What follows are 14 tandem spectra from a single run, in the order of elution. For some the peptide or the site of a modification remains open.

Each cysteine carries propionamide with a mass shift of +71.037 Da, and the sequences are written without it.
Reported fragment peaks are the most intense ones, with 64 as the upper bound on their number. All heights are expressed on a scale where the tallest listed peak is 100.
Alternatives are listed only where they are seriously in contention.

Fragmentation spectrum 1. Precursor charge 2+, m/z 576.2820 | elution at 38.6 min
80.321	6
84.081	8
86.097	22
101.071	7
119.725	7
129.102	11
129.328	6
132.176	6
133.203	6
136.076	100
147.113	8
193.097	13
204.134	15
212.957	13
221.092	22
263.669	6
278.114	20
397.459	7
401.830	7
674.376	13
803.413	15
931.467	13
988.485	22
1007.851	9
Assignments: no ion series assigned
Best match: unknown

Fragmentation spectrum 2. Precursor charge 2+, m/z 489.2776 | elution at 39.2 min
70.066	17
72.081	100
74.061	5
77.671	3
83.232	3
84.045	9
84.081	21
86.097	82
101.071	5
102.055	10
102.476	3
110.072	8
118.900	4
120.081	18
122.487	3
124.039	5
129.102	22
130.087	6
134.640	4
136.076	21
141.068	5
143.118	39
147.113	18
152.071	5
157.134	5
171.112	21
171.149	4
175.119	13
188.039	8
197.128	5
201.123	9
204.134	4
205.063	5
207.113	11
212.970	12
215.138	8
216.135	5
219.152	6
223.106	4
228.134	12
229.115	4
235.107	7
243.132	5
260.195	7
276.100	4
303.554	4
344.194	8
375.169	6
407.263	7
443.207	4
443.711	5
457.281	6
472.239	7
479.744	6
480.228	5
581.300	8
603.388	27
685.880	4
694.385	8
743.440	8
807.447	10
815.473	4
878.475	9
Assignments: y1 +K (147.113); y2 +L (260.195); y3 +F (407.263); y5 +PV (603.388); y7 +GM[Oxidation] (807.447); y8 +A (878.475); b2 +VA (171.112); b3 +G (228.134); b4 +M[Oxidation] (375.169); y1-H2O (129.102); y1-NH3 (130.087); y7-CH4SO (743.440); a2 (143.118); p-CH4SO++ (457.281); internal-PV (197.128); internal-GM[Oxidation] (205.063); internal-AGM[Oxidation] (276.100); internal-PVF (344.194); P immonium (70.066); V immonium (72.081); K-NH3 immonium (84.081); L/I immonium (86.097); F immonium (120.081)
Best match: VAGM[Oxidation]PVFLK
Est. probability: 0.99
Could also be: none close

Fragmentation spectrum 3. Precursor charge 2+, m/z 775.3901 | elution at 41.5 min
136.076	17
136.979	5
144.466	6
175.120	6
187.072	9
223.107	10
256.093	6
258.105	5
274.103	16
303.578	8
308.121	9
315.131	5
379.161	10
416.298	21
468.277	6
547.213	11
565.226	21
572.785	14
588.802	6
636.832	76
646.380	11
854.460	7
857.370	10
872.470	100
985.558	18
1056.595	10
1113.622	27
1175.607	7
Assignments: no ion series assigned
Best match: no confident match

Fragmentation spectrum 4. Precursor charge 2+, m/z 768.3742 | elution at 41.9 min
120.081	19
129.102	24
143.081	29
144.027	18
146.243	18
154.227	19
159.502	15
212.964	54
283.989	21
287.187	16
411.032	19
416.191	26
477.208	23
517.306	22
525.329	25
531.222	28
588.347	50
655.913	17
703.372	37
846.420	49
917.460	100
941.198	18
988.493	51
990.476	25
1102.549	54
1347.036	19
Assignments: y4 (517.306); y5 +A (588.347); y6 +D (703.372); y7 +E[Methyl] (846.420); y8 +A (917.460); y9 +A (988.493); y10 +N (1102.549); b2 +AA (143.081); b5-H2O (416.191); b6-NH3 (531.222); F immonium (120.081)
Best match: AASGFNAAE[Methyl]DAQTLR
Est. probability: 0.90
Could also be: none close

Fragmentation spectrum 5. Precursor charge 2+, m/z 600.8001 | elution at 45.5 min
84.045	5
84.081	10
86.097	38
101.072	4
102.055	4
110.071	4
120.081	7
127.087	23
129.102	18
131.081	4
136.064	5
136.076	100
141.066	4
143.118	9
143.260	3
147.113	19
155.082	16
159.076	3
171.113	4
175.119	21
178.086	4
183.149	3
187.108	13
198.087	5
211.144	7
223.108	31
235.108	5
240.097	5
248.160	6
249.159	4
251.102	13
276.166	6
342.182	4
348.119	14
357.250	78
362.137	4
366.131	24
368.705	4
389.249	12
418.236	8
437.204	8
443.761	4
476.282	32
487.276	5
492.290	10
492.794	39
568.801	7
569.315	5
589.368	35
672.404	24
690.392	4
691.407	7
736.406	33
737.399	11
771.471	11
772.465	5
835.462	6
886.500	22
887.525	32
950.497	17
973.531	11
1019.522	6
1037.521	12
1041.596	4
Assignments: y1 +R (175.119); y2 +T (276.166); y3 +L (389.249); y4 +S (476.282); y5 +L (589.368); y6 +M[Oxidation] (736.406); y6++ (368.705); y7 +V (835.462); y7++ (418.236); y8 +D (950.497); y9 +S (1037.521); b2 +YS (251.102); b3 +D (366.131); y6-CH4SO (672.404); y7-CH4SO (771.471); y8-CH4SO (886.500); y9-CH4SO (973.531); y9-H2O (1019.522); b3-H2O (348.119); a2 (223.108); p-CH4SO++ (568.801); internal-DVM[Oxidation] (362.137); L/I immonium (86.097); Y immonium (136.076)
Best match: YSDVM[Oxidation]LSLTR
Est. probability: 0.99
Could also be: none close

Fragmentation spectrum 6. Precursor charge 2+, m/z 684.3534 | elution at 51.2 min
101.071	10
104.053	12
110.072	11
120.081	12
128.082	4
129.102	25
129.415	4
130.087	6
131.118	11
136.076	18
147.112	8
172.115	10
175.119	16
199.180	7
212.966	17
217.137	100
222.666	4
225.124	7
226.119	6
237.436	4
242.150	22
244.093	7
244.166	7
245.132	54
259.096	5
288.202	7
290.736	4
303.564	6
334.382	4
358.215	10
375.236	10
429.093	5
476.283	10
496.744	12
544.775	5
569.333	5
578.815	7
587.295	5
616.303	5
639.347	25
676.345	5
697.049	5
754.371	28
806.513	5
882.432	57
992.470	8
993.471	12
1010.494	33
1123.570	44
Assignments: y1 +R (175.119); y2 +L (288.202); y3 +S (375.236); y4 +T (476.283); y5 +Y (639.347); y6 +N[Deamidated] (754.371); y7 +Q (882.432); y8 +Q (1010.494); y9 +L (1123.570); b2 +MI (245.132); b3 +L (358.215); b8 (993.471); y8-H2O (992.470); y8-H2O++ (496.744); a2 (217.137); internal-LQ (242.150); internal-QN[Deamidated] (244.093); Q immonium (101.071); M immonium (104.053); Y immonium (136.076)
Best match: MILQQN[Deamidated]YTSLR
Est. probability: 0.98
Could also be: none close

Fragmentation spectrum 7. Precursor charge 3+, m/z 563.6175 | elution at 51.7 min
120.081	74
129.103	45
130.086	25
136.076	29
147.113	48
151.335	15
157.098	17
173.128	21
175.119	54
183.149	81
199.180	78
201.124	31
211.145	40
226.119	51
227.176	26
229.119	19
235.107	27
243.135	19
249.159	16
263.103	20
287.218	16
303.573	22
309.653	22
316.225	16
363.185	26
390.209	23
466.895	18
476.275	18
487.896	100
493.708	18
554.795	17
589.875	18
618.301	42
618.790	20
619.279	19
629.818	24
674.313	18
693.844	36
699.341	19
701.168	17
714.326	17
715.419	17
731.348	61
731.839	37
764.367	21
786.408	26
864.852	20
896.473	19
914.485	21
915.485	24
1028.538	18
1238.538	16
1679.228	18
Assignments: y1 +K (147.113); y3 +SE (363.185); y4 +L (476.275); y10++ (618.790); y12++ +PQ (731.348); y12+++ (487.896); b2 +LL (227.176); y1-H2O (129.103); y1-NH3 (130.086); y11-NH3++ (674.313); y12-CH4SO++ (699.341); a2 (199.180); F immonium (120.081)
Best match: LLPQAEM[Oxidation]FEHLSEK isolated at M+1
Est. probability: 0.85
Could also be: none close

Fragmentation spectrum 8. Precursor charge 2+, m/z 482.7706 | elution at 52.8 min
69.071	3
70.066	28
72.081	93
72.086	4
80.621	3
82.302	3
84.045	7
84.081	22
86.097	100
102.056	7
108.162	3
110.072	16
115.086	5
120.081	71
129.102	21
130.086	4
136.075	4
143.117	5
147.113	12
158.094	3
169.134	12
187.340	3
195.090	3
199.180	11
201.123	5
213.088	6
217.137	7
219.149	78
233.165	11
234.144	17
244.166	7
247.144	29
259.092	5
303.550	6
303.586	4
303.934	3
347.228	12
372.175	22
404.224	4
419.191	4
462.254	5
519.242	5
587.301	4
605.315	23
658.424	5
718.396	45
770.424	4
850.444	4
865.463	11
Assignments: y1 +K (147.113); y2 +S (234.144); y3 +I (347.228); y4 +D (462.254); y5 +E[Methyl] (605.315); y6 +I (718.396); y7 +F (865.463); b2 +VF (247.144); y1-H2O (129.102); y1-NH3 (130.086); y5-H2O (587.301); a2 (219.149); internal-IS (201.123); internal-E[Methyl]D (259.092); internal-IE[Methyl]D (372.175); internal-FIE[Methyl]D (519.242); V immonium (72.081); K-NH3 immonium (84.081); L/I immonium (86.097); F immonium (120.081)
Best match: VFIE[Methyl]DISK
Est. probability: 0.90
Could also be: none close

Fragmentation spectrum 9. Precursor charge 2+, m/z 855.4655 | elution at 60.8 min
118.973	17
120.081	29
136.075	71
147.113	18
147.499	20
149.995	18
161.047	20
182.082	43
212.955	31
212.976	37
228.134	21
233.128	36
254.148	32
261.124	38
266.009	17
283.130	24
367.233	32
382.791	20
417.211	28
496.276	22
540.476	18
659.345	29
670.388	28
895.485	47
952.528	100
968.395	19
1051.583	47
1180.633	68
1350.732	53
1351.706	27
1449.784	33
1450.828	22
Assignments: y6 (670.388); y8 +PQ (895.485); y9 +G (952.528); y10 +V (1051.583); y11 +E (1180.633); y13 +GI (1350.732); y14 +V (1449.784); b2 +YP (261.124); b4 +VG (417.211); b6 +IE (659.345); a2 (233.128); internal-PVG (254.148); internal-PVGI (367.233); internal-PVGIE (496.276); Y immonium (136.075)
Best match: YPVGIEVGPQPQ[Deamidated]GVLR
Est. probability: 0.90
Could also be: none close

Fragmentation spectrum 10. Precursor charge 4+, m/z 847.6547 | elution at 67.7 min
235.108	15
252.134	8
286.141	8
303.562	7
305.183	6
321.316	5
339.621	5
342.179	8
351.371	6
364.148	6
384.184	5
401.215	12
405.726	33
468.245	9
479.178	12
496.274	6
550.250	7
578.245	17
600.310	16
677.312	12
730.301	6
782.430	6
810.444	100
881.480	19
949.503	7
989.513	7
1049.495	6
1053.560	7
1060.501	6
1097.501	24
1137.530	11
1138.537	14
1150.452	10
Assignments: y3 +PER (401.215); y5 +AQ (600.310); y7 +PL (810.444); y7++ (405.726); y8 +A (881.480); y10 +TA (1053.560); b2 +AY (235.108); b3 +E (364.148); b4 +D (479.178); b5 +V (578.245); b6 +V (677.312); b11 (1150.452); y3-NH3 (384.184); y9-NH3++ (468.245); a5 (550.250); internal-PPF (342.179)
Best match: AYEDVVDDGGELM[Oxidation]EERPPFPATAAPLAQPER isolated at M+1
Est. probability: 0.85
Could also be: none close

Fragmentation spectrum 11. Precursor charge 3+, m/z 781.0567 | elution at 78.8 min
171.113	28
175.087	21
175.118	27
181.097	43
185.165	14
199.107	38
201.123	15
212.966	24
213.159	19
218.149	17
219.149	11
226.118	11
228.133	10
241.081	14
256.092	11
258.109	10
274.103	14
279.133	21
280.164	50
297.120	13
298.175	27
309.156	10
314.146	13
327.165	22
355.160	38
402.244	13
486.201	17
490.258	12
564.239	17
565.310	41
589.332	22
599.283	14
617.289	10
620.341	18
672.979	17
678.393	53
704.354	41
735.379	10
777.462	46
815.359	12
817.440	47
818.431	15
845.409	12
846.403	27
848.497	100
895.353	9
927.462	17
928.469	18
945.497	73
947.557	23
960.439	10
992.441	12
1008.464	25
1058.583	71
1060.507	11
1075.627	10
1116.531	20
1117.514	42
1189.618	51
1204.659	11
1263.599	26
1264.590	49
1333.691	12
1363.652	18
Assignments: y1 +R (175.118); y4 +AGV (402.244); y5 +Y (565.310); y6 +I (678.393); y7 +V (777.462); y8 +A (848.497); y9 +V (947.557); y10 +Q (1075.627); y11 +E (1204.659); y12 +E (1333.691); b3 +QGQ (314.146); b5 +YS (564.239); b8 +P[Oxidation]M[Oxidation]A (895.353); b9 +I (1008.464); y10-NH3 (1058.583); b3-NH3 (297.120); internal-AGV (228.133)
Best match: QGQYSP[Oxidation]M[Oxidation]AIEEQVAVIYAGVR
Est. probability: 0.70
Could also be: none close

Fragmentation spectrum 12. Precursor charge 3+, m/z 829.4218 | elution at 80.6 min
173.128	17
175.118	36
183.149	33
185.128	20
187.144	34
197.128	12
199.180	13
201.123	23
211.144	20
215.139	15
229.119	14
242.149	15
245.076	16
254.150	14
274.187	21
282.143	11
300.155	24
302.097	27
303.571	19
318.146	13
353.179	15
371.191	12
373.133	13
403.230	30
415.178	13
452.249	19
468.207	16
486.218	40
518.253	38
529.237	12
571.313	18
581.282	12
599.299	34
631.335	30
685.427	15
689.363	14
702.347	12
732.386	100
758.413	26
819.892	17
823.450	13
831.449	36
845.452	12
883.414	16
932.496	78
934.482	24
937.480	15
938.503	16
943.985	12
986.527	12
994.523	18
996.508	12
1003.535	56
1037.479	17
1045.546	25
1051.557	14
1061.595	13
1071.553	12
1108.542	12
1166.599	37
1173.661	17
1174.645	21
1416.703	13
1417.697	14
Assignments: y1 +R (175.118); y2 +V (274.187); y3 +E (403.230); y4 +D (518.253); y5 +L (631.335); y6 +T (732.386); y7 +V (831.449); y8 +T (932.496); y9 +A (1003.535); y10 +Y (1166.599); y12 +SY (1416.703); b2 +AL (185.128); b3 +D (300.155); b5 +EG (486.218); b6 +I (599.299); y9-NH3 (986.527); y17-H2O++ (934.482); b3-H2O (282.143); b5-H2O (468.207); b6-H2O (581.282); internal-TV-CO (173.128); internal-IP-CO (183.149); internal-IT-CO (187.144); internal-IT-H2O (197.128); internal-TV (201.123); internal-IP (211.144); internal-IT (215.139); internal-LD (229.119); internal-DE (245.076); internal-DEG (302.097); internal-LDEG (415.178); y12 13C (1417.697)
Best match: ALDEGIPITSASYYATVTLDEVR isolated at M+2
Est. probability: 0.99
Could also be: none close

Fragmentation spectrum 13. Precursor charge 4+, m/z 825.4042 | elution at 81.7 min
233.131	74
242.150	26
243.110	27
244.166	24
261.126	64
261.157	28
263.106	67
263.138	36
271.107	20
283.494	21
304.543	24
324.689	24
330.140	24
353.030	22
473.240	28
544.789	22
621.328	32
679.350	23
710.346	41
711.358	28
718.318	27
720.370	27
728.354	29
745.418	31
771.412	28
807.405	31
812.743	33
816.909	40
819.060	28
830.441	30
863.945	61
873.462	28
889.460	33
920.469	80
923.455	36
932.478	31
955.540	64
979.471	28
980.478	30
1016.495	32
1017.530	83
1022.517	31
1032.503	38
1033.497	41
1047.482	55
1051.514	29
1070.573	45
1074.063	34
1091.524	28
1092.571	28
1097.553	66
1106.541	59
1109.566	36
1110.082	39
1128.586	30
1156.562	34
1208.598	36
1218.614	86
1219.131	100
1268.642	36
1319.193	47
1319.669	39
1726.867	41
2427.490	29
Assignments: y7 (830.441); y8++ +D (473.240); y9 +S (1032.503); y15 (1726.867); y15++ (863.945); y16++ +H (932.478); y18++ +GL (1017.530); y19++ +L (1074.063); y20++ +A (1109.566); y22++ +SM (1218.614); y22+++ (812.743); b29+++ (1051.514); y10-NH3 (1128.586); y11-H2O++ (621.328); y16-H2O++ (923.455); b3-H2O (271.107); internal-ALG (242.150)
Best match: NSSN[Deamidated]QMTVSMALGLHPWIANISDHQYLAAK
Est. probability: 0.60
Could also be: NSSNQ[Deamidated]MTVSMALGLHPWIANISDHQYLAAK, probability 0.10; N[Deamidated]SSNQMTVSMALGLHPWIANISDHQYLAAK, probability 0.10; NSSNQMTVSMALGLHPWIANISDHQYLAAK isolated at M+1, probability 0.05
A deamidated peptide is hard to tell from a heavier isotope of the unmodified one.

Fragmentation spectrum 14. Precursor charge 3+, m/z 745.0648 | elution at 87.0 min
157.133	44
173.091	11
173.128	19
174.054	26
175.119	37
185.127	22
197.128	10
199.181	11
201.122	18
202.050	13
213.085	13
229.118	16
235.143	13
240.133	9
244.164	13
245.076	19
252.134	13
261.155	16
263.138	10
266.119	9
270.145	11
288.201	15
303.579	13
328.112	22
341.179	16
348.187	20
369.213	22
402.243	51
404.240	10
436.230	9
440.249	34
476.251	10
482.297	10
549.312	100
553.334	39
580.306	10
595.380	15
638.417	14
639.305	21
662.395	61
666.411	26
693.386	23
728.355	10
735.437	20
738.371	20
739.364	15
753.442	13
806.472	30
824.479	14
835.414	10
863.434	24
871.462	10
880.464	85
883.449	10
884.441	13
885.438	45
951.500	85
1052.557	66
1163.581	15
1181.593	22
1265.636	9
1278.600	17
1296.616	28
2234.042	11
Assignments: y1 +R (175.119); y2 +L (288.201); y3 +N (402.243); y4 +F (549.312); y5 +L (662.395); y6 +W[Dioxidation] (880.464); y7 +A (951.500); y7++ (476.251); y8 +T (1052.557); y9 +E (1181.593); y10 +D (1296.616); b3 +APT (270.145); b4 +A (341.179); b5 +V (440.249); b6 +L (553.334); b7 +L (666.411); b8 +S (753.442); b9 +A (824.479); y6-NH3 (863.434); y9-H2O (1163.581); y10-H2O (1278.600); b3-H2O (252.134); b8-H2O (735.437); b9-H2O (806.472); a7 (638.417); internal-AL-CO (157.133); internal-TA (173.091); internal-LS-CO (173.128); internal-AL (185.127); internal-LS (201.122); internal-LD (229.118); internal-DE (245.076); internal-PTAV (369.213); internal-PTAVL (482.297); internal-PTAVLL (595.380)
Best match: APTAVLLSALDETAW[Dioxidation]LFNLR
Est. probability: 0.90
Could also be: none close

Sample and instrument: Species of origin: Bos taurus. Experimental condition: strain: German Holstein; material: kidney cortex and medulla; medium: total mixed ration, 15% crude protein. The digest was prepared with trypsin. Analysis was carried out on Q Exactive HF.